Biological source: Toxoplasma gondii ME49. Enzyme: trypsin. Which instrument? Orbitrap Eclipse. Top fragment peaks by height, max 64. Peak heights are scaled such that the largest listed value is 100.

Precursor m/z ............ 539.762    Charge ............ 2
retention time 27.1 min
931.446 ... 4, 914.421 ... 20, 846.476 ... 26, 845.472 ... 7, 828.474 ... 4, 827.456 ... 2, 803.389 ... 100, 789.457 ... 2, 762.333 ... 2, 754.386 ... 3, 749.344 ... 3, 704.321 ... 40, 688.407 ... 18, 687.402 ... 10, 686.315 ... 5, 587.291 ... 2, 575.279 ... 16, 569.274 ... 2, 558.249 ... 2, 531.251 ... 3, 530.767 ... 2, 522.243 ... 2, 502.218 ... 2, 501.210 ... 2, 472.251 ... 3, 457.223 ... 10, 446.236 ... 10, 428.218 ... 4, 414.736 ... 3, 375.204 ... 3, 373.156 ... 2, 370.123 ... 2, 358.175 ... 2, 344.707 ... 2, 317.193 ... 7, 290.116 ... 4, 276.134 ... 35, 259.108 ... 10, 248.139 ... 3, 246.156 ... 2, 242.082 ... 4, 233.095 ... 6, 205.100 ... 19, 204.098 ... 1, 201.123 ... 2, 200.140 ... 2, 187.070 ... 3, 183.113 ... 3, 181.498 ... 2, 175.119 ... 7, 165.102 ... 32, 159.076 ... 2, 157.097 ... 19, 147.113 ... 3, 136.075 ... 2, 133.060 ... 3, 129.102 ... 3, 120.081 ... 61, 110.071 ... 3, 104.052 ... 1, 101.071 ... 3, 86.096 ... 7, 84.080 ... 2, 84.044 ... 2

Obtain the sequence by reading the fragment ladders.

The precursor is at m/z 539.762, its charge is 2+, and its neutral mass is 1077.509 Da.

Take water plus a proton (19.018) as the start and read the y series from the C-terminus:
y1 175.119: +156.101 = R
y2 246.156: +71.037 = A
y3 317.193: +71.037 = A
y4 446.236: +129.043 = E
y5 575.279: +129.043 = E
y6 704.321: +129.042 = E
y7 803.389: +99.068 = V
y8 931.446: +128.057 = Q
Between the last y ion and the whole peptide (MH+): 147.07 = F

b series, read from the N-terminus, beginning at a proton (1.007):
b2 276.134: +275.127 = a gap that could be F + Q, or K + M(+15.99)
b3 375.204: +99.070 = V
b ion 762.333: +387.129 = residues left unassigned
(MH+ - H2O) less the final b ion: 298.17 = residues left unassigned

This spectrum was matched to FQVEEEAAR, which has a computed mass of 1077.509 Da.

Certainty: confident, 99%
Labelled peaks:
m/z 84.044: imm. E-H2O
m/z 101.071: imm. Q
m/z 120.081: imm. F
m/z 175.119: y1
m/z 246.156: y2
m/z 248.139: a2
m/z 259.108: b2-NH3
m/z 276.134: b2
m/z 317.193: y3
m/z 358.175: b3-NH3
m/z 375.204: b3
m/z 446.236: y4
m/z 457.223: y8-H2O++
m/z 531.251: precursor-NH3++
m/z 558.249: y5-NH3
m/z 575.279: y5
m/z 686.315: y6-H2O
m/z 704.321: y6
m/z 762.333: b6
m/z 803.389: y7
m/z 914.421: y8-NH3
m/z 931.446: y8